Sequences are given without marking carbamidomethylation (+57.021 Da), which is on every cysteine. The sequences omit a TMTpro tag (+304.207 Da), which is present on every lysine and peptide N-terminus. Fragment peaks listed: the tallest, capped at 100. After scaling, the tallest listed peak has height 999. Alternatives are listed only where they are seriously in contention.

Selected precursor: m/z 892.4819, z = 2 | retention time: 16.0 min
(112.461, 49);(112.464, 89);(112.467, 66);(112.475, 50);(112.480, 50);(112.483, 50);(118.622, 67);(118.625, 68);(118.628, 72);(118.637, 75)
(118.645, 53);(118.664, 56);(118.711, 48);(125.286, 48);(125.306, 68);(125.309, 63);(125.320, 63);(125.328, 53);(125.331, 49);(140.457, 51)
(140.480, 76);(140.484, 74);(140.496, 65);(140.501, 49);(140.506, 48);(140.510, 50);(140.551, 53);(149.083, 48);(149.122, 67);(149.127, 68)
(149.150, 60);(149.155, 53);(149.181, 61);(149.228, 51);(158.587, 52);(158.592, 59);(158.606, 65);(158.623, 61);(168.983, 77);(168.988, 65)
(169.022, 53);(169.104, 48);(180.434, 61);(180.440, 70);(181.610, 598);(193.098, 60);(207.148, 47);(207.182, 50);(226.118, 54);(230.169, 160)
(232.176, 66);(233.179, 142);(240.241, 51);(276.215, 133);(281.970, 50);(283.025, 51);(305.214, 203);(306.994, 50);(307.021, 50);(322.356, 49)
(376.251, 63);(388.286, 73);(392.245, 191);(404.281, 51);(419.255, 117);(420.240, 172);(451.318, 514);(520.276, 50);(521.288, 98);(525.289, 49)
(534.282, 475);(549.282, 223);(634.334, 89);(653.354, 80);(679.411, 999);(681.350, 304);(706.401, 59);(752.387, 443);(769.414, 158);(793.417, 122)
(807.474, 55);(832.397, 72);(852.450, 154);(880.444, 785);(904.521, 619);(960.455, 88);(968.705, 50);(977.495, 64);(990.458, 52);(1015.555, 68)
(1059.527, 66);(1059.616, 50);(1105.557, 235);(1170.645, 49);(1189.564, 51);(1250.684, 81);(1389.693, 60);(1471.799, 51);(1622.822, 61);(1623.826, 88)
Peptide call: NDFAQPQPMK
Confidence: secure
Runners-up: none close
Mods: only the fixed ones
Elemental formula: C67[13C]14H128N16[15N]4O22S
Precursor error: -5.1 ppm
Matched intensity: 45%
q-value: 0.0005
Source protein: Neuropilin and tolloid-like protein 2 (NETO2, Q8NC67)
Protein positions: 463-472
Observed mass: 1782.949 Da
Order not shown by the fragments: P8-M9
Labelled peaks: y3 (679.411) | b5 (880.444) | y5 (904.521) | y1 (451.318) | b2 (534.282) | b4 (752.387) | b3 (681.350) | b7 (1105.557) | cleaved tag (305.214) | a5 (852.450) | b1 (419.255) | y8 (1250.684) | a3 (653.354) | y6-NH3 (1015.555) | b6 (977.495) | y4 (807.474) | internal-QP (226.118)

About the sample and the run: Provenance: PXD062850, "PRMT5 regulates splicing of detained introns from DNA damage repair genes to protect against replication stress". The sample analysed here came from Homo sapiens. Sample conditions: material: Merkel cell carcinoma cells. Peptides were generated by digestion with trypsin. Fragment spectra were generated by HCD and measured on Orbitrap Eclipse.